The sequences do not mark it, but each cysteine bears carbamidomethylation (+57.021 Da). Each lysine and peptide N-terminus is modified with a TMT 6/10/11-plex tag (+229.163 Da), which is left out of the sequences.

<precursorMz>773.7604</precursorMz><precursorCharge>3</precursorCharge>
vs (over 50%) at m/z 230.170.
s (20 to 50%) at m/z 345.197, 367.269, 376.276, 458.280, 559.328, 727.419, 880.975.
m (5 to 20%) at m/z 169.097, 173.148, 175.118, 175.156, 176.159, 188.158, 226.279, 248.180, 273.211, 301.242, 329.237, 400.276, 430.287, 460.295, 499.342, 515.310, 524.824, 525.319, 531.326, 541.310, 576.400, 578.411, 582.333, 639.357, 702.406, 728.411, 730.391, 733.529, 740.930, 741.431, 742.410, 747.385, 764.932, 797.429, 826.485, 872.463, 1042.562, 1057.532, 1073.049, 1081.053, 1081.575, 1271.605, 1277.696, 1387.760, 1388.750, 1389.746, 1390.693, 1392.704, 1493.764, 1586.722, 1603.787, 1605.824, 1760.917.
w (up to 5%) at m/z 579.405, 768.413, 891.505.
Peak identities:
mz,ion
376.276,y1+ +K
733.529,y2+ +K
367.269,y2++
460.295,y4++ +AD
524.824,y5++ +E
582.333,y6++ +D
1277.696,y7+ +N
639.357,y7++
1493.764,y9+ +TD
747.385,y9++
1760.917,y12+ +PAV
880.975,y12++
345.197,b1+ +D
458.280,b2+ +L
559.328,b3+ +T
727.419,b5+ +PA
826.485,b6+ +V
1042.562,b8+ +TD
1586.722,b13+
872.463,y12-NH3++
541.310,b3-H2O+
430.287,a2+
531.326,a3+
169.097,internal-PA
230.170,whole tag
Plausible peptides:
1) DLTPAVTDNDEADKK [confident]
Molecular formula: C91[13C]12H170N21[15N]3O35
Precursor error: +0.8 ppm
Share of listed intensity explained: 59%
Backbone bonds with an ion: 11 of 14
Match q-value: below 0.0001
Organism: Homo sapiens
Measured neutral mass: 2318.259 Da

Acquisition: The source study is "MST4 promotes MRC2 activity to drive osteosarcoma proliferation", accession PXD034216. Organism of origin: Homo sapiens. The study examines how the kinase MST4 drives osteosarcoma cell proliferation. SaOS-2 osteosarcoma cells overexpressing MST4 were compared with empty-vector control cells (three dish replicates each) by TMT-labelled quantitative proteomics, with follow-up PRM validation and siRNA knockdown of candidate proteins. Peptides were generated by digestion with trypsin. Note that the data were acquired on Orbitrap Fusion with HCD fragmentation.